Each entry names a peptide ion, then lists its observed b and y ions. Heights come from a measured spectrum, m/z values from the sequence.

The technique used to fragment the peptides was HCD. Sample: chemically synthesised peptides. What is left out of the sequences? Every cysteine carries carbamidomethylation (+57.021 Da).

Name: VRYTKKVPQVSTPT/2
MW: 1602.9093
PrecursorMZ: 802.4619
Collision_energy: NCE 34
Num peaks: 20
120.066 1 y1
217.118 100 y2
256.177 5 b2
318.166 13 y3
438.277 4 b7²⁺
486.803 3 b8²⁺
520.288 3 b4
542.822 2 y10²⁺
550.832 21 b9²⁺
600.367 19 b10²⁺
643.883 10 b11²⁺
648.383 11 b5
694.406 32 b12²⁺
729.378 9 y7
742.933 5 b13²⁺
776.478 28 b6
875.546 43 b7
1100.657 7 b9
1199.726 4 b10
1387.806 9 b12

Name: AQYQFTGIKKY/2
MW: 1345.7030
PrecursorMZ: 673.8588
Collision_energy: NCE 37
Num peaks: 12
182.081 7 y1
200.103 100 b2
310.176 35 y2
363.166 13 b3
438.271 34 y3
491.225 2 b4
551.355 3 y4
608.377 10 y5
709.424 18 y6
856.493 19 y7
984.551 9 y8
1147.615 16 y9

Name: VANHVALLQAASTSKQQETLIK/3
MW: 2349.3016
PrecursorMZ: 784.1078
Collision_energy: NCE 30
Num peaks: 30
147.113 50 y1
171.113 12 b2
260.197 31 y2
373.281 8 y3
422.215 50 b4
473.777 35 b9²⁺
509.296 35 b10²⁺
521.283 35 b5
544.814 8 b11²⁺
588.330 8 b12²⁺
592.320 35 b6
631.851 12 y11²⁺
667.370 8 y12²⁺
702.888 8 y13²⁺
705.404 31 b7
818.488 35 b8
823.460 35 y15²⁺
859.488 35 y7
880.002 12 y16²⁺
915.520 100 y17²⁺
946.547 27 b9
965.054 54 y18²⁺
1017.584 31 b10
1033.584 15 y19²⁺
1074.615 15 y9
1088.621 23 b11
1175.653 27 b12
1262.695 35 y11
1333.732 35 y12
1404.769 15 y13

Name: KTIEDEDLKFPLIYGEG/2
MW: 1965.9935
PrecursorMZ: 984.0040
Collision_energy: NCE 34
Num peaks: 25
205.082 21 y2
230.150 42 b2
262.103 47 y3
343.234 32 b3
425.167 63 y4
472.277 34 b4
538.251 18 y5
587.304 74 b5
610.314 29 b10²⁺
658.840 34 b11²⁺
715.382 26 b12²⁺
716.346 29 b6
748.388 68 y7
771.924 13 b13²⁺
831.373 100 b7
853.456 8 b14²⁺
895.456 26 y8
944.457 90 b8
946.488 8 b16²⁺
1023.551 13 y9
1072.552 58 b9
1136.635 11 y10
1219.620 45 b10
1251.662 5 y11
1429.757 5 b12

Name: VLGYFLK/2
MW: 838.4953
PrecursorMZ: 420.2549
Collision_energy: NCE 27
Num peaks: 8
147.113 5 y1
213.160 15 b2
260.197 11 y2
370.721 2 y6²⁺
407.265 9 y3
570.329 4 y4
627.350 100 y5
740.434 42 y6

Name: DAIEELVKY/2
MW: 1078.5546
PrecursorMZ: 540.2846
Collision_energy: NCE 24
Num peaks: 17
182.081 60 y1
187.071 35 b2
300.155 32 b3
310.176 57 y2
409.245 14 y3
429.198 11 b4
447.253 46 y7²⁺
449.748 11 b8²⁺
482.771 1 y8²⁺
522.329 11 y4
558.241 15 b5
651.371 28 y5
671.325 45 b6
770.393 72 b7
780.414 100 y6
893.498 43 y7
898.488 10 b8

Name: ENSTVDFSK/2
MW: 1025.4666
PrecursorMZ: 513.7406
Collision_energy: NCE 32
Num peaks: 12
147.113 17 y1
234.145 43 y2
244.093 12 b2
331.125 2 b3
348.682 2 y6²⁺
381.213 49 y3
449.219 7 y8²⁺
496.240 100 y4
595.309 83 y5
696.356 38 y6
783.388 54 y7
897.431 6 y8

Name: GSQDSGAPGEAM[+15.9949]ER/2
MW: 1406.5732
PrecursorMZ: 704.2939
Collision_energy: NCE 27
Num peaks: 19
145.061 1 b2
175.119 1 y1
273.119 3 b3
304.162 2 y2
388.146 9 b4
403.179 4 y7²⁺
451.197 2 y3
475.178 6 b5
522.234 6 y4
532.200 3 b6
603.237 22 b7
632.267 4 y12²⁺
651.277 1 y5
708.298 4 y6
805.351 100 y7
876.388 8 y8
933.409 16 y9
1020.441 10 y10
1135.468 9 y11

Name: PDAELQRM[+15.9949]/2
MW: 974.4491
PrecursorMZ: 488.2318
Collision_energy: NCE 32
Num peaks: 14
166.053 11 y1
213.087 100 b2
284.124 37 b3
322.154 13 y2
405.709 6 b7²⁺
413.167 24 b4
450.213 27 y3
526.251 6 b5
563.297 50 y4
654.309 2 b6
692.340 32 y5
763.377 79 y6
810.410 2 b7
878.404 99 y7

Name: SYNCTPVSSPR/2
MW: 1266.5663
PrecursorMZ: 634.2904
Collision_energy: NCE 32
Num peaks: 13
175.119 4 y1
251.103 14 b2
272.172 7 y2
321.682 4 y6²⁺
359.204 6 y3
365.146 6 b3
446.236 12 y4
525.176 3 b4
545.304 4 y5
642.357 100 y6
743.405 28 y7
903.435 22 y8
1017.478 26 y9

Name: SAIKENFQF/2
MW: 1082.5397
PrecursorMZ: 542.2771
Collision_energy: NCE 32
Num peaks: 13
159.076 61 b2
166.086 92 y1
272.160 11 b3
294.145 10 y2
322.174 4 b6²⁺
395.708 10 b7²⁺
400.255 3 b4
529.298 15 b5
643.341 100 b6
790.409 51 b7
812.394 26 y6
918.468 9 b8
925.478 17 y7

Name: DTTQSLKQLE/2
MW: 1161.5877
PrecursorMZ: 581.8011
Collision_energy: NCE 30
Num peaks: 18
148.060 100 y1
217.082 38 b2
261.145 44 y2
318.130 3 b3
389.203 14 y3
423.240 4 y7²⁺
446.188 4 b4
451.733 12 b8²⁺
473.764 8 y8²⁺
533.220 13 b5
630.382 18 y5
646.304 17 b6
717.414 58 y6
774.399 12 b7
845.473 16 y7
902.458 62 b8
946.520 16 y8
1015.542 17 b9